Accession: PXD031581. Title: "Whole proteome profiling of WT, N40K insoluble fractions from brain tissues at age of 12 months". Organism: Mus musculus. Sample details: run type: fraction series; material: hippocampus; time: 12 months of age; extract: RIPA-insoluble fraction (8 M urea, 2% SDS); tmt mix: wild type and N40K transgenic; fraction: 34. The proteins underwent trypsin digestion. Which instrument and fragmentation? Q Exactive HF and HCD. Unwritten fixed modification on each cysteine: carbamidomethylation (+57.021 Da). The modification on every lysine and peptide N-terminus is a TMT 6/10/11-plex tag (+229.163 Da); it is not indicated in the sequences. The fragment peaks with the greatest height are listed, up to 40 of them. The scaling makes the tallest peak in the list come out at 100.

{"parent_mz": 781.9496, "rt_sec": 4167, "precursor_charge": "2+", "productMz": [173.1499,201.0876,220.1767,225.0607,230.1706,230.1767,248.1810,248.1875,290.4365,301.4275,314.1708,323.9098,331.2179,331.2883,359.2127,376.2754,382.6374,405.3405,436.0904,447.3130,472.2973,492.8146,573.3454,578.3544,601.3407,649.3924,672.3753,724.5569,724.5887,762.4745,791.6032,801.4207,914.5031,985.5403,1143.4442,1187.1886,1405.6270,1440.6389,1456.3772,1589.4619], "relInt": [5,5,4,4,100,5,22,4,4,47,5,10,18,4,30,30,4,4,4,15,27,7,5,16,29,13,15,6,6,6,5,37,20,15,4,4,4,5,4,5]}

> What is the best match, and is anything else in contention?
ELEAELAMAK (prob. 99%)

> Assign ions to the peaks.
| m/z | ion |
|---|---|
| 201.09 | internal EA |
| 230.17 | whole tag |
| 314.17 | internal LEA |
| 331.22 | a1 |
| 359.21 | b1 |
| 376.28 | y1 |
| 447.31 | y2 |
| 472.30 | b2 |
| 573.35 | a3 |
| 578.35 | y3 |
| 601.34 | b3 |
| 649.39 | y4 |
| 672.38 | b4 |
| 762.47 | y5 |
| 801.42 | b5 |
| 914.50 | b6 |
| 985.54 | b7 |